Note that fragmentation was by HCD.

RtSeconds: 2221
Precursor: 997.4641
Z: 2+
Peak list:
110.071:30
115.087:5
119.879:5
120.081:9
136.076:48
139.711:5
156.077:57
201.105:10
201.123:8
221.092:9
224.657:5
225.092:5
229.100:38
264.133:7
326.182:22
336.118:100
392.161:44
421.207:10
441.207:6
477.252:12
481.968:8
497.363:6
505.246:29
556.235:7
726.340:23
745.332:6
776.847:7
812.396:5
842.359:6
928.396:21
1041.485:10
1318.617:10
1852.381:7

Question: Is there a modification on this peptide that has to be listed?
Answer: Modified: yes (deamidation on N11).

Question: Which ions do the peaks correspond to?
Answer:
m/z 156.08: y1
m/z 326.18: y3
m/z 441.21: y4
m/z 556.24: y5
m/z 726.34: y7
m/z 928.40: y9
m/z 1041.49: y10
m/z 221.09: b2
m/z 336.12: b3
m/z 201.11: int PM-CO
m/z 201.12: int IS
m/z 229.10: int PM
m/z 392.16: int PMY
m/z 505.25: int LPMY
m/z 110.07: imm H
m/z 136.08: imm Y

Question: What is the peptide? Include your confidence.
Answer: YGDLPMYIISN[+0.9840]GIDDGLH
Confidence in the match: 0.99
Alternative assignments: none

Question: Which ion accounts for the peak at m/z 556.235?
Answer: m/z 556.235 is labelled y5, which refers to the last 5 residues (DDGLH), charge 1+.